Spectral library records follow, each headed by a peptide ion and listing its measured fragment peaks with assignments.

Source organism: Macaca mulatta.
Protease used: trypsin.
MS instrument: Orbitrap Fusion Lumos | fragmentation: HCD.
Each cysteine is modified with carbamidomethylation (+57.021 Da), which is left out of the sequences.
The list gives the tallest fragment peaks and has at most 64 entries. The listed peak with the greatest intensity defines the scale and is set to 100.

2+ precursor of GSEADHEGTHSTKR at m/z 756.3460
129.102 7
138.055 15
142.076 4
145.061 5 b2
175.119 56 y1
177.037 6
178.202 25
178.222 26
204.087 6
253.092 6 int. DH
256.093 20 b3-H2O
267.109 9 int. HE
272.723 5
274.103 9 b3
290.348 5
298.479 5
303.215 9 y2
345.142 8 b4
350.789 6
366.138 6
404.261 12 y3
491.293 24 y4
494.221 5
496.738 7
499.959 6
517.761 8 y9-H2O++
526.765 86 y9++
569.231 25 a6
584.281 17 y10++
597.227 29 b6
619.798 31 y11++
628.354 22 y5
684.317 8 y12++
698.282 8
725.331 7
725.837 7
726.271 31 b7
727.262 6
729.409 8 y6
738.335 23
747.339 76 precursor-H2O++
747.840 83 precursor-NH3++
786.421 100 y7
866.330 9 b9-H2O
884.337 9 b9
897.443 8 y8-H2O
915.465 74 y8
933.402 6
1052.519 44 y9
1167.547 21 y10
1168.551 21 y10 isotope
1239.587 9
1319.560 7 b13-H2O
1337.573 10 b13
1338.575 14 b13 isotope
Confidence: very high, 99%